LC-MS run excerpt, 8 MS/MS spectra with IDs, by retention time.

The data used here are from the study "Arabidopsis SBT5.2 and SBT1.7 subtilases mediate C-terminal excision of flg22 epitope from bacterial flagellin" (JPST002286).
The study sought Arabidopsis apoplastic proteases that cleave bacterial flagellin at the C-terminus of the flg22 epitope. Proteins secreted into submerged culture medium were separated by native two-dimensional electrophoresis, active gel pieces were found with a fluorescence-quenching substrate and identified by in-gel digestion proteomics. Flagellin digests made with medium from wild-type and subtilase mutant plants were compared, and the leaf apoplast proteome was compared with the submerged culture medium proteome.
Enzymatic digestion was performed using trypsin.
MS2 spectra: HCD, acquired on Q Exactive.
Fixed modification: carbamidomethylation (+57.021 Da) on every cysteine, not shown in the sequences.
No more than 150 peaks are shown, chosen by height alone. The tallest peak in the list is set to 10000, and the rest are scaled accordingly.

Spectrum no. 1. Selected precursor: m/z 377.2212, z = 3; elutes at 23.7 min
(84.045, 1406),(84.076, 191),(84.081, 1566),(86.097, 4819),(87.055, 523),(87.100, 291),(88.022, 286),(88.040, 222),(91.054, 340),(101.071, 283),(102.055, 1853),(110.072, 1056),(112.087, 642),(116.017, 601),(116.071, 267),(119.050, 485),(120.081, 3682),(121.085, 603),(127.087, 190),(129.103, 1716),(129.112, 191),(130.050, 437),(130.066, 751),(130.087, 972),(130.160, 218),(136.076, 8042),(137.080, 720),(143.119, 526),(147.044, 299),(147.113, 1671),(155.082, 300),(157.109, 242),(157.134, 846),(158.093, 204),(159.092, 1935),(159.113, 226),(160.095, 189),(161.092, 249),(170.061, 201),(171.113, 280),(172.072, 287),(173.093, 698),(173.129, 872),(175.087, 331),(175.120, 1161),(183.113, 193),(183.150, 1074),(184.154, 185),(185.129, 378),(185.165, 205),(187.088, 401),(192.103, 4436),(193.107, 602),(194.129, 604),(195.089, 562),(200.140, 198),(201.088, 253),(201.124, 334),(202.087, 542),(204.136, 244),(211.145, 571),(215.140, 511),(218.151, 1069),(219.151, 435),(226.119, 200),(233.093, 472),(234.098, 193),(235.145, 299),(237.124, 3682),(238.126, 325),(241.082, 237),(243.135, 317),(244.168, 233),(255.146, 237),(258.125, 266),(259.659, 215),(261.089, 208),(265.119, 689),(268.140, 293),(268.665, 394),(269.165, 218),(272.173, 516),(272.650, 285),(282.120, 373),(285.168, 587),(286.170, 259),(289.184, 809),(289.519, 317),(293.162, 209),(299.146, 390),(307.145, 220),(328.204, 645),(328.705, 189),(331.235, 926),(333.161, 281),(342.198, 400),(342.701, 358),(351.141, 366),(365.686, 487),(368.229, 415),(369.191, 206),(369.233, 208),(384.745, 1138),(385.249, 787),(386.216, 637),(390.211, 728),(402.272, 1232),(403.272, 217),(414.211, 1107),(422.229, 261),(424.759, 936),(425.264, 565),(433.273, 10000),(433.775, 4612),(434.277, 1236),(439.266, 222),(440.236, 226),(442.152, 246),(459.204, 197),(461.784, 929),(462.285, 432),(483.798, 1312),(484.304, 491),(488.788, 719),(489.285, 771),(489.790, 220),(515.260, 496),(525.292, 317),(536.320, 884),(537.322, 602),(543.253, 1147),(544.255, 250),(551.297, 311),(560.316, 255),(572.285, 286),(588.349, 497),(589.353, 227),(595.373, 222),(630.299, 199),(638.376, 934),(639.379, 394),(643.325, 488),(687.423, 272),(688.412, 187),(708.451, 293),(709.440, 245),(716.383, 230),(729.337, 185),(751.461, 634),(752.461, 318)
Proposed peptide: YTPLLRNPR [99%]
PTMs: none
Precursor error: +1.2 ppm
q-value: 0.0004
Source protein: Aspartyl protease AED3 (AED3, O04496)
Residues: 281-289
Measured neutral mass: 1128.642 Da
Marked peaks: 433.273 y7++, 136.076 Imm-Y, 86.097 Imm-L/I, 433.775 y7++ 13C, 237.124 a2+, 483.798 y8++, 434.277 y7++ 13C2, 175.120 y1+, 384.745 y6++, 424.759 y7-NH3++, 638.376 y5-NH3+, 289.184 y7+++, 385.249 y6++ 13C, 137.080 Imm-Y 13C, 265.119 b2+, 328.204 y5++, 112.087 Imm-R-NH3, 386.216 y3+, 751.461 y6-NH3+, 425.264 y7-NH3++ 13C, 87.055 Imm-N, 272.173 y2+, 484.304 y8++ 13C, 639.379 y5-NH3+ 13C, 238.126 a2+ 13C, 752.461 y6-NH3+ 13C, 289.519 y7+++ 13C, 525.292 y4-NH3+, 87.100 Imm-L/I 13C, 157.109 y1-H2O+, 255.146 y2-NH3+, 369.191 y3-NH3+, 158.093 y1-NH3+, 129.112 Imm-R, 328.705 y5++ 13C

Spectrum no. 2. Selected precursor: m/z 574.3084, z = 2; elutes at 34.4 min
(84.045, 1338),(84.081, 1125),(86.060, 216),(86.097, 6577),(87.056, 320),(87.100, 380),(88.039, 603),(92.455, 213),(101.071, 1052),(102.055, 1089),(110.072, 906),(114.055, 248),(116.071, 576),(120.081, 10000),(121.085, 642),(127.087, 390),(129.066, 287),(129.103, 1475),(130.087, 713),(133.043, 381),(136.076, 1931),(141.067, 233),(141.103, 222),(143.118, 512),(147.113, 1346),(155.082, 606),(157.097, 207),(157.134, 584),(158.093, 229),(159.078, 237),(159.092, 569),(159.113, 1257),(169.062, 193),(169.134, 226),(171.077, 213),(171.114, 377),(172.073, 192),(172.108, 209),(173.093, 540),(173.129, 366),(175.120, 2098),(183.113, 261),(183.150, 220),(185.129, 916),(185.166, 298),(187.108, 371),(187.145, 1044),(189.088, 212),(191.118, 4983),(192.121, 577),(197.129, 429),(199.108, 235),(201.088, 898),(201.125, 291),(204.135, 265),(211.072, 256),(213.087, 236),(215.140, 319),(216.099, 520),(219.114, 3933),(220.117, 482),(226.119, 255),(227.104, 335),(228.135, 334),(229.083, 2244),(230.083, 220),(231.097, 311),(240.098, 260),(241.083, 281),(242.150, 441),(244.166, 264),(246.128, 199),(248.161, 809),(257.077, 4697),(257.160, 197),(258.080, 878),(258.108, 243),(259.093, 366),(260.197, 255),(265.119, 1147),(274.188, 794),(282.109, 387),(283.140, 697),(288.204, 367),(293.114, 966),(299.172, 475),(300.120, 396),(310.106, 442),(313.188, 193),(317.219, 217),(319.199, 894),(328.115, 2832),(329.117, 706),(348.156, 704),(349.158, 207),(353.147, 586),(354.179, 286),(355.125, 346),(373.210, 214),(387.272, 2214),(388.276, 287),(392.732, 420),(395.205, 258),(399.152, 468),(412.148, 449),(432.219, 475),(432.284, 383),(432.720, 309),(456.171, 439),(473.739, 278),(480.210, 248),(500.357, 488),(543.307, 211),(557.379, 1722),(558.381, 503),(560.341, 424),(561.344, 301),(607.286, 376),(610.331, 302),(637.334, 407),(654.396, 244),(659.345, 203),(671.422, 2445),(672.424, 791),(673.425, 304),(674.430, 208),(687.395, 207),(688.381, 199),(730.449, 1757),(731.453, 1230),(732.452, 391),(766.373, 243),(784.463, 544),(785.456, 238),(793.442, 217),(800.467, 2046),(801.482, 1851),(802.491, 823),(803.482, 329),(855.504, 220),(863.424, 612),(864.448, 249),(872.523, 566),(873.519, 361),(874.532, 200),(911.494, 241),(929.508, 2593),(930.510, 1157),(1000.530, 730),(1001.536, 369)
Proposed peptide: FAEENGILVR [99%]
PTMs: none
Precursor error: -0.9 ppm
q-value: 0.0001
Measured neutral mass: 1146.602 Da
Marked peaks: 120.081 Imm-F, 86.097 Imm-L/I, 191.118 a2+, 219.114 b2+, 929.508 y8+, 671.422 y6+, 387.272 y3+, 175.120 y1+, 800.467 y7+, 557.379 y5+, 84.045 Imm-E-H2O, 930.510 y8+ 13C, 102.055 Imm-E, 201.088 internal AE, 274.188 y2+, 672.424 y6+ 13C, 348.156 b3+, 121.085 Imm-F 13C, 192.121 a2+ 13C, 173.093 internal AE-CO, 143.118 internal GI-CO, 558.381 y5+ 13C, 500.357 y4+, 220.117 b2+ 13C, 87.100 Imm-L/I 13C, 171.114 internal GI, 259.093 internal EE, 87.056 Imm-N, 231.097 internal EE-CO, 673.425 y6+ 13C2, 388.276 y3+ 13C, 241.083 internal EE-H2O, 654.396 y6-NH3+, 911.494 y8-H2O+, 158.093 y1-NH3+, 674.430 y6+ 13C3, 349.158 b3+ 13C, 257.160 y2-NH3+, 172.073 internal NG
Probable second peptide in the scan: LATPELEYGR, 2+, precursor 574.80. Ions: 185.129 b2+, 395.205 y3+, 637.334 y5+, 766.373 y6+, 863.424 y7+

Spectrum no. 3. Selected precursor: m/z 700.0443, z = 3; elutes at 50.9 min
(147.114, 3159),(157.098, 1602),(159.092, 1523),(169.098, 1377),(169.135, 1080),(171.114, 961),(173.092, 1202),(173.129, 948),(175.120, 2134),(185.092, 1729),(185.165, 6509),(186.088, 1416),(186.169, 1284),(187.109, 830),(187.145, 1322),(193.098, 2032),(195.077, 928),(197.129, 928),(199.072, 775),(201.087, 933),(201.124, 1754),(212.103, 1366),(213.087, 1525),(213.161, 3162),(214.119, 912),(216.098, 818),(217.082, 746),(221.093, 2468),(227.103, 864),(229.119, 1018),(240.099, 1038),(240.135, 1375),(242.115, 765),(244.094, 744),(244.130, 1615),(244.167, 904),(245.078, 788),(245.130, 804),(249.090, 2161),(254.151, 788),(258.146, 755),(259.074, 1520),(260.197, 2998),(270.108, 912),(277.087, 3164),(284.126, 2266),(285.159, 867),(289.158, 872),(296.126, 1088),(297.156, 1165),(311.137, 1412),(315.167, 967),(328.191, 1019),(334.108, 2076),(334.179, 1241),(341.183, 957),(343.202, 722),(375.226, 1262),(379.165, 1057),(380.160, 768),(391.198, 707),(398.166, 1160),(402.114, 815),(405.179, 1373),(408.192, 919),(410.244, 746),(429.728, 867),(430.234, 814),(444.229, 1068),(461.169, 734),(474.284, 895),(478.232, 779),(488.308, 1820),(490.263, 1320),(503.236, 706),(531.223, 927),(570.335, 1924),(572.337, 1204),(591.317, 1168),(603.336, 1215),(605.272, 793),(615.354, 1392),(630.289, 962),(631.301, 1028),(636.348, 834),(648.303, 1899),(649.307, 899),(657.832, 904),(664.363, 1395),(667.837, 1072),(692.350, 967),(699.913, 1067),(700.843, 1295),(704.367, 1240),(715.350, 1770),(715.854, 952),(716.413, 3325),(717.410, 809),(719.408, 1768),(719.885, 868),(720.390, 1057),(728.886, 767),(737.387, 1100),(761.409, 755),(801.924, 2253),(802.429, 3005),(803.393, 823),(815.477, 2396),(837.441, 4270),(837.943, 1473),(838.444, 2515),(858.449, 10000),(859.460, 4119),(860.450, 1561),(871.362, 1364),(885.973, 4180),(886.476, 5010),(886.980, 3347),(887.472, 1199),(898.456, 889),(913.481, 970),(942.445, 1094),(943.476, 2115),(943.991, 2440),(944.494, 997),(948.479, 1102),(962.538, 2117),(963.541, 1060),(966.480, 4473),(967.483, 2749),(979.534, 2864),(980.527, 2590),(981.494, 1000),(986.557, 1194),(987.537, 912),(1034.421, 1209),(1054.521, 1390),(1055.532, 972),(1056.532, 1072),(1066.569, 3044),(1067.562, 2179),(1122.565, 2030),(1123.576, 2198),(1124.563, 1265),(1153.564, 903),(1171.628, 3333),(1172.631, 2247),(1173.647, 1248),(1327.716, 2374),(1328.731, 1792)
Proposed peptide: VLDPAFQGVGQKPGTEIWR [99%]
PTMs: none
Precursor error: +4.9 ppm
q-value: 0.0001
Measured neutral mass: 2097.111 Da
Marked peaks: 858.449 y7+, 185.165 a2+, 886.476 y16++ 13C, 837.441 y15++, 885.973 y16++, 859.460 y7+ 13C, 886.980 y16++ 13C2, 1171.628 y10+, 213.161 b2+, 802.429 y14++ 13C, 838.444 y15++ 13C2, 1327.716 y12+, 284.126 internal DPA, 801.924 y14++, 1172.631 y10+ 13C, 175.120 y1+, 943.476 y17++, 860.450 b17-H2O++, 159.092 Imm-W, 837.943 y15++ 13C, 664.363 y12++, 186.169 a2+ 13C, 704.367 y5+, 986.557 y8+, 444.229 internal PAFQ, 720.390 y13-NH3++ 13C, 328.191 b3+, 214.119 internal GVG, 474.284 y3+, 719.885 y13-NH3++, 285.159 internal QGV, 429.728 y7++, 430.234 y7++ 13C

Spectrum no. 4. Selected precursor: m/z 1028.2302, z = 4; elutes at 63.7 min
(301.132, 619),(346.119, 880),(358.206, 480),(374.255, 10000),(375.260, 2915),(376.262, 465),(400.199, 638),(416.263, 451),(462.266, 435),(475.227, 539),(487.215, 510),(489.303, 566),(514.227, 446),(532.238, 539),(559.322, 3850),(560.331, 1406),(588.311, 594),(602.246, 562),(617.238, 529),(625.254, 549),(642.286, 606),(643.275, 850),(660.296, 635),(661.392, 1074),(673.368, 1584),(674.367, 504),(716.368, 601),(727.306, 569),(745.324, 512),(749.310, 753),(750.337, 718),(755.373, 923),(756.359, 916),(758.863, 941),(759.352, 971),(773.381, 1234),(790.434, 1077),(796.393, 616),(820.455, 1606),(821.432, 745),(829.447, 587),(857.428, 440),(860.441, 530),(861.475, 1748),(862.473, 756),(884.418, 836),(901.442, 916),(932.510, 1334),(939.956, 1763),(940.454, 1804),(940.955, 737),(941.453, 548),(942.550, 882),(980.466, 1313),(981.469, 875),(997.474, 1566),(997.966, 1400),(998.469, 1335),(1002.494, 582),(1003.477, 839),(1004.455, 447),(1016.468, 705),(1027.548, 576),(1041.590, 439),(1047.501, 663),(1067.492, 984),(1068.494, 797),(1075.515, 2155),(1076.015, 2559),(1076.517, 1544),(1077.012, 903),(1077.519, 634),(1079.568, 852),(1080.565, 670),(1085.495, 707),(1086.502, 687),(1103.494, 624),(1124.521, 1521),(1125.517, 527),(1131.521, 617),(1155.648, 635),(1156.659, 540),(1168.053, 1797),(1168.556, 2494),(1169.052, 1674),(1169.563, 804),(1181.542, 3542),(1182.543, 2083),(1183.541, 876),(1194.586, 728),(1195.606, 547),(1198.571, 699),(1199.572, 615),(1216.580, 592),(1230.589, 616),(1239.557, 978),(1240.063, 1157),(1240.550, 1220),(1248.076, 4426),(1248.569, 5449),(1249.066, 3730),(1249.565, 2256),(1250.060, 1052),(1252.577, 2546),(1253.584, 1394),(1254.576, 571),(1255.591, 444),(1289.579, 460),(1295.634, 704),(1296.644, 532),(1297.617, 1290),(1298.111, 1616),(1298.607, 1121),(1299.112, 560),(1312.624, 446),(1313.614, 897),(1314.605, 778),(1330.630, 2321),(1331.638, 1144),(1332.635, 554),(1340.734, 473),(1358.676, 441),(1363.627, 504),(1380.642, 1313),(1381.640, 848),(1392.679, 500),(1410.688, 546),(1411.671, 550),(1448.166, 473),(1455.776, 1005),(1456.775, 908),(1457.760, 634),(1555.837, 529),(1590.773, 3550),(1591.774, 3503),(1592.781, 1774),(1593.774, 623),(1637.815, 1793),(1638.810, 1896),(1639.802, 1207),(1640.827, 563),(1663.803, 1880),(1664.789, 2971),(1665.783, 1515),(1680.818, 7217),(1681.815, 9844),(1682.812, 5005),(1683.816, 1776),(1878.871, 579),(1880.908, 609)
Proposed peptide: SGATNTQLQDSINWVCGQGVDCKPIQAGGSCFNPSSLR [99%]
PTMs: only the fixed ones
Precursor error: +3.1 ppm
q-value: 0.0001
Measured neutral mass: 4108.892 Da
Marked peaks: 1248.569 y23++ 13C, 1248.076 y23++, 559.322 y5+, 1249.066 y23++ 13C2, 1590.773 y15+, 1181.542 y11+, 1591.774 y15+ 13C, 1076.015 y20++ 13C, 1252.577 y12+, 1168.556 y22++ 13C, 1330.630 b13+, 1249.565 y23++ 13C3, 1075.515 y20++, 1182.543 y11+ 13C, 940.454 y17++ 13C, 1168.053 y22++, 1592.781 y15+ 13C2, 939.956 y17++, 1169.052 y22++ 13C2, 1298.111 y24++ 13C, 673.368 y6+, 997.474 y18++, 1076.517 y20++ 13C2, 1124.521 y10+, 1253.584 y12+ 13C, 980.466 y8+, 1380.642 y13+, 1297.617 y24++, 773.381 b8+, 1240.063 y23-NH3++ 13C, 1331.638 b13+ 13C, 1298.607 y24++ 13C2, 1067.492 y9+, 1239.557 y23-NH3++, 755.373 b8-H2O+, 756.359 b8-NH3+, 901.442 b9+, 1077.012 y20++ 13C3, 1313.614 b13-NH3+, 346.119 internal CGQ, 1183.541 y11+ 13C2, 981.469 y8+ 13C, 643.275 b7-NH3+, 1381.640 y13+ 13C, 884.418 b9-NH3+, 1169.563 y22++ 13C3, 1068.494 y9+ 13C, 940.955 y17++ 13C2, 1085.495 b11-H2O+, 1016.468 b10+, 1198.571 b12-H2O+, 1086.502 b11-H2O+ 13C, 400.199 internal NWV, 660.296 b7+, 1103.494 b11+, 1593.774 y15+ 13C3, 301.132 internal NW, 1199.572 b12-H2O+ 13C, 642.286 b7-H2O+, 1216.580 b12+, 1299.112 y24++ 13C3, 1332.635 b13+ 13C2, 941.453 y17++ 13C3, 532.238 b6+, 1125.517 y10+ 13C, 674.367 y6+ 13C, 358.206 y3-NH3+, 1312.624 b13-H2O+, 514.227 b6-H2O+, 462.266 y4+

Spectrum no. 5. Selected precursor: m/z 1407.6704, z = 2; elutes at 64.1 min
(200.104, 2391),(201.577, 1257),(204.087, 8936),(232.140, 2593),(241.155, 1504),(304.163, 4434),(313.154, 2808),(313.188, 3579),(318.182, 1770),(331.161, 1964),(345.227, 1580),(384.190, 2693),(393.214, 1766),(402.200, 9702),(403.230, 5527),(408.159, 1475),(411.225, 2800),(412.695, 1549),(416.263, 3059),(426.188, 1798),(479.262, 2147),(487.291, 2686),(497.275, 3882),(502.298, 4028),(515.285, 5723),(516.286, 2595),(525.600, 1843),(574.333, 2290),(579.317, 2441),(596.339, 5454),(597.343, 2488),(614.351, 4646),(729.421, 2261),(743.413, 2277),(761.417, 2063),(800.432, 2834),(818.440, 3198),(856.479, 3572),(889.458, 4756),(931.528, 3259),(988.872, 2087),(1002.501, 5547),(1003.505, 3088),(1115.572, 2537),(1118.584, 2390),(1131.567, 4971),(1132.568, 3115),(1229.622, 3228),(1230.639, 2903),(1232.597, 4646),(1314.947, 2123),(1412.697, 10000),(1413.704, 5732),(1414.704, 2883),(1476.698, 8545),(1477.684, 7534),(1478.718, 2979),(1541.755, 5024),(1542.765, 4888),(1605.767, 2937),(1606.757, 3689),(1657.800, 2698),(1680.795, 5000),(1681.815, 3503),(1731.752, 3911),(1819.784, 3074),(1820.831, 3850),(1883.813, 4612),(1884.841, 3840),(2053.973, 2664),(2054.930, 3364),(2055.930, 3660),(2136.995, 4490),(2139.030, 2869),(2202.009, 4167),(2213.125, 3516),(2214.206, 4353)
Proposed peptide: TTQALVFGIYDEPM(+15.99)TGGQCNLVVER [99%]
PTMs: oxidation on M14
Precursor error: -3.6 ppm
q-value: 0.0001
Source protein: Profilin-2 (PRF2, Q42418)
Residues: 97-121
Measured neutral mass: 2813.326 Da
Marked peaks: 1412.697 y13-CH4SO+, 402.200 b4+, 1476.698 y13+, 1413.704 y13-CH4SO+ 13C, 515.285 b5+, 403.230 y3+, 596.339 b6-H2O+, 1131.567 y10+, 889.458 y7+, 614.351 b6+, 1232.597 y11+, 1883.813 y16+, 2136.995 y19-CH4SO+, 304.163 y2+, 502.298 y4+, 497.275 b5-H2O+, 1606.757 y14+ 13C, 313.188 internal QAL, 931.528 b9+, 818.440 b8+, 1132.568 y10+ 13C, 1605.767 y14+, 1414.704 y13-CH4SO+ 13C2, 800.432 b8-H2O+, 313.154 b3-H2O+, 384.190 b4-H2O+, 487.291 a5+, 2053.973 y18+, 516.286 b5+ 13C, 597.343 b6-H2O+ 13C, 743.413 b7-H2O+, 729.421 y6+, 761.417 b7+, 331.161 b3+, 318.182 internal FGI

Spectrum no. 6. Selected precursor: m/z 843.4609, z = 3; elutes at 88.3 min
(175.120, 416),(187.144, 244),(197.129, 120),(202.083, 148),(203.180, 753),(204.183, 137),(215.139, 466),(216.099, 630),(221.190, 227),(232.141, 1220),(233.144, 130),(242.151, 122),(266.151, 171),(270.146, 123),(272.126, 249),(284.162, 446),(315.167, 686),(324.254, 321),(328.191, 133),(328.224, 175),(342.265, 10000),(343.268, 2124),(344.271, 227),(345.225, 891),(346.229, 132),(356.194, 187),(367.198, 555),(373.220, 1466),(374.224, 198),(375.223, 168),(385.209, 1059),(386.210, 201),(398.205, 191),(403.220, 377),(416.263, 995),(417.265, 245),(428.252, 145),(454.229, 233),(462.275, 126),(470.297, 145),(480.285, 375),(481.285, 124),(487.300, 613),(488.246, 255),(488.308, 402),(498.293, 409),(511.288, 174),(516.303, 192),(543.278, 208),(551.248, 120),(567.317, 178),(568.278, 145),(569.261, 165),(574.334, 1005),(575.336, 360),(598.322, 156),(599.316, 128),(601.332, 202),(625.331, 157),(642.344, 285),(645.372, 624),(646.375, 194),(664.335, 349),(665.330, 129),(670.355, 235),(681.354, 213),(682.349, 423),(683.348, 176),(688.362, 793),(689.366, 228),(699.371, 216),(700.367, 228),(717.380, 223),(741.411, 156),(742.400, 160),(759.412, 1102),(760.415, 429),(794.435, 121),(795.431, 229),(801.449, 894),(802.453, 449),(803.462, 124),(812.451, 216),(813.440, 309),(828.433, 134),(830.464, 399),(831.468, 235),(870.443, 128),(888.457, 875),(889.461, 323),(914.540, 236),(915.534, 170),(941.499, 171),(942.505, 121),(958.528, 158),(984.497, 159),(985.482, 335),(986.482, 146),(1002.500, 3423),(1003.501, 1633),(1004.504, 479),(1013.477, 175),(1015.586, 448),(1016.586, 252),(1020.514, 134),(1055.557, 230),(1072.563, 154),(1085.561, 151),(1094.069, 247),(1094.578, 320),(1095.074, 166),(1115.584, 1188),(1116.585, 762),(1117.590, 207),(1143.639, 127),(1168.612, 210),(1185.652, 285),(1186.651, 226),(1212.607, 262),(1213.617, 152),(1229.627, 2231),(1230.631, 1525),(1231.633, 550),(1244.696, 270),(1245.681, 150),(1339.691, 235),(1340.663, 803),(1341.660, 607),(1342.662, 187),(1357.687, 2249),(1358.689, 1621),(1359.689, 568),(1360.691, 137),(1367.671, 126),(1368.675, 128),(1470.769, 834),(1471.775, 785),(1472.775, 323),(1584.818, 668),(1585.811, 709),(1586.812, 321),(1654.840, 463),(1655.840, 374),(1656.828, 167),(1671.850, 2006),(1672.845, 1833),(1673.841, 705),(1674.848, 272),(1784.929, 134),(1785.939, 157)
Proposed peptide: TNVLDVVSSLQQTQTILSLDPTR [90%]
PTMs: none
Precursor error: +4.6 ppm
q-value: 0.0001
Measured neutral mass: 2527.361 Da
Marked peaks: 373.220 y3+, 801.449 y7+, 688.362 y6+, 315.167 b3+, 216.099 b2+, 802.453 y7+ 13C, 1015.586 y9+, 175.120 y1+, 642.344 b6+, 1244.696 y11+, 488.246 y4+, 1016.586 y9+ 13C, 914.540 y8+, 670.355 y6-H2O+, 689.366 y6+ 13C, 543.278 b5+, 601.332 y5+, 374.224 y3+ 13C, 356.194 y3-NH3+, 742.400 y13-NH3++, 741.411 b7+, 428.252 b4+, 1143.639 y10+, 803.462 y7+ 13C2

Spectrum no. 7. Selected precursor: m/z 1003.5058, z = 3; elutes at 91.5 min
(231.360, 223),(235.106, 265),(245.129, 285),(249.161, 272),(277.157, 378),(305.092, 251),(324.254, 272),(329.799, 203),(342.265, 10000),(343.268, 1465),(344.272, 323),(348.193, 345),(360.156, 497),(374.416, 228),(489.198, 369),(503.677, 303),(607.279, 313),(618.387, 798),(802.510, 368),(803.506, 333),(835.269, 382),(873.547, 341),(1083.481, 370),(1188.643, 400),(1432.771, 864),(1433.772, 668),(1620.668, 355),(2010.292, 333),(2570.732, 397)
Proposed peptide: YIAFPAISCGIYGYPFDEAAAIGISTIK [90%]
PTMs: only the fixed ones
Precursor error: -2.8 ppm
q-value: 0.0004
Measured neutral mass: 3007.496 Da
Marked peaks: 1432.771 y14+, 618.387 y6+, 1433.772 y14+ 13C, 360.156 internal PFD, 277.157 b2+, 489.198 internal PFDE, 802.510 y8+, 348.193 b3+, 873.547 y9+, 249.161 a2+, 305.092 internal SCG

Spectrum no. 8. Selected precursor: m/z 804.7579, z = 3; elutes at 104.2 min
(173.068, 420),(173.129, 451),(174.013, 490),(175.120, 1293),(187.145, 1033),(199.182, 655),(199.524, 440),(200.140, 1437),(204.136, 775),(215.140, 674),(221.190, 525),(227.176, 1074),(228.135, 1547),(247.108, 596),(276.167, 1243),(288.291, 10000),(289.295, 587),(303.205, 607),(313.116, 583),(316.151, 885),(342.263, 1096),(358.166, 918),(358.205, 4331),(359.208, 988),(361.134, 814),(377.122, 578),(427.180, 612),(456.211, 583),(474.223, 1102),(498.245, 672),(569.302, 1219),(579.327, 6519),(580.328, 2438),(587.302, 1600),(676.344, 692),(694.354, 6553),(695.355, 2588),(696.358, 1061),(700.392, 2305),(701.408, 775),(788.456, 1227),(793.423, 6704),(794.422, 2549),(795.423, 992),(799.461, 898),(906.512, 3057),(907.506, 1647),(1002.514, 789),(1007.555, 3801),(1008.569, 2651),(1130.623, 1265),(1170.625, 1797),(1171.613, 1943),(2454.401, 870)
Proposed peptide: ASSDLLLVQSDLYTLVDGFVTR [99%]
PTMs: none
Precursor error: -2.7 ppm
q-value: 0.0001
Measured neutral mass: 2411.252 Da
Marked peaks: 793.423 y7+, 694.354 y6+, 579.327 y5+, 358.205 y3-NH3+, 1007.555 y9+, 906.512 y8+, 695.355 y6+ 13C, 794.422 y7+ 13C, 580.328 y5+ 13C, 700.392 b7+, 1170.625 y10+, 587.302 b6+, 228.135 internal VQ, 200.140 internal VQ-CO, 175.120 y1+, 276.167 y2+, 569.302 b6-H2O+, 474.223 b5+, 227.176 internal LL, 696.358 y6+ 13C2, 187.145 internal TL-CO, 795.423 y7+ 13C2, 359.208 y3-NH3+ 13C, 799.461 b8+, 316.151 internal SDL, 361.134 b4+, 676.344 y6-H2O+, 215.140 internal TL, 199.182 internal LL-CO, 456.211 b5-H2O+